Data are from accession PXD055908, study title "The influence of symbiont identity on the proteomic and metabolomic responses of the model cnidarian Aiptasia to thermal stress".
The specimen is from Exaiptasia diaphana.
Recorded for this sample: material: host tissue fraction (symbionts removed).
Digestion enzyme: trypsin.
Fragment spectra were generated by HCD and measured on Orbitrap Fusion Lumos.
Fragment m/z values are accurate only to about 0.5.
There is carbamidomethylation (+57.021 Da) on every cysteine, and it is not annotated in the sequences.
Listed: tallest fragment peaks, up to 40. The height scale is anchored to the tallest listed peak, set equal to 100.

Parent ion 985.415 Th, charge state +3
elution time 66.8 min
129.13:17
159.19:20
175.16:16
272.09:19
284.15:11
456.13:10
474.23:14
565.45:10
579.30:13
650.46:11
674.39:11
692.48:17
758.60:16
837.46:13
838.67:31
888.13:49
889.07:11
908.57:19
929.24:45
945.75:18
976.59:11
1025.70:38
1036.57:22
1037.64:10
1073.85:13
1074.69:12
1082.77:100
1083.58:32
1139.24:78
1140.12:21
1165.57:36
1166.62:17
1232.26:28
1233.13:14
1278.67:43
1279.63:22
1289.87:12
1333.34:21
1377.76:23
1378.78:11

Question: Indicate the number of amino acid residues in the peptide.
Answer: 24 residues long.

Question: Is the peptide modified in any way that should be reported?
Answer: No modifications to list.

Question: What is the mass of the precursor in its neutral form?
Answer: Computed: 2953.223 Da. Method: (m/z − 1.00728) × 3.

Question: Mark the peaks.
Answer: [(175.16, "y1 +R"), (650.46, "y5"), (456.13, "y7++ +ME"), (758.60, "y13++"), (838.67, "y14++ +C"), (888.13, "y15++ +V"), (945.75, "y16++ +D"), (1025.70, "y17++ +C"), (1082.77, "y18++ +N"), (1139.24, "y19++ +L"), (1232.26, "y20++ +W"), (1289.87, "y21++ +D"), (1333.34, "y22++ +S"), (272.09, "b2-H2O"), (474.23, "b4-H2O"), (159.19, "imm(W)")]

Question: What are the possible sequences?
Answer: ECSDWLNCDVCGQGYSLMETAFRR
Confidence: 99%

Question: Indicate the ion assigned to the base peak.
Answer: Ion: y18++. m/z: 1082.77. Corresponds to the last 18 residues (NCDVCGQGYSLMETAFRR), charge 2+.

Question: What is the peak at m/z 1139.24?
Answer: m/z 1139.24 is due to y19++, that is, the last 19 residues (LNCDVCGQGYSLMETAFRR), charge 2+.